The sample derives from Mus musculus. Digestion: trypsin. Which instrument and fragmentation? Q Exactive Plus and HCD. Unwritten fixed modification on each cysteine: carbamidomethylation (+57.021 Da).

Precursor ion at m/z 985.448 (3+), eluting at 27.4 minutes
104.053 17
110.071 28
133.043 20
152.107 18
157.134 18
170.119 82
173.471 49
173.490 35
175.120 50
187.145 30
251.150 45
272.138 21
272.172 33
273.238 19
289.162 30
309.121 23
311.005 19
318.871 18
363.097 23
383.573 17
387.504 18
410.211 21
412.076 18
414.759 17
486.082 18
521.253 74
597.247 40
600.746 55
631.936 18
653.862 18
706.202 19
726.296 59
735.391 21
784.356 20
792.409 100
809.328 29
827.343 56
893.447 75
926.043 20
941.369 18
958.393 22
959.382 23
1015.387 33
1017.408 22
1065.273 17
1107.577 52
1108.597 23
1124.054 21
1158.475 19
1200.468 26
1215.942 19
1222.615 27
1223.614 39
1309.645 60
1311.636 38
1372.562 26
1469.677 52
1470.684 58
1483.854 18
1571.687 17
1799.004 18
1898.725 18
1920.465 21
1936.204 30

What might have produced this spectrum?
HLDACETMGNATAICSDK[hydroxyisobutyryl]TGTLTMNR 90%

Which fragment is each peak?
M immonium 104.053
H immonium 110.071
C(cam) immonium 133.043
y1 175.120
b2 251.150
y2-NH3 272.138
y2 289.162
internal CSD 363.097
y4 521.253
b5 597.247
b11(2+) 600.746
b6 726.296
y6 735.391
y7 792.409
b7-H2O 809.328
b7 827.343
y8 893.447
b8 958.393
b9 1015.387
y9 1107.577
b11 1200.468
y10 1222.615
y10 13C 1223.614
y11 1309.645
b13 1372.562
y12 1469.677
y12 13C 1470.684

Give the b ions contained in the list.
b2, b5, b6, b7, b8, b9, b11 and b13.

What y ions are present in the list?
y1, y2, y4, y6, y7, y8, y9, y10, y11 and y12.

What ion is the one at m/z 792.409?
At m/z 792.409: y7, corresponding to the last 7 residues (GTLTMNR), charge 1+.

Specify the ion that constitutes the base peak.
The peak at m/z 792.409 is y7: the last 7 residues (GTLTMNR), charge 1+.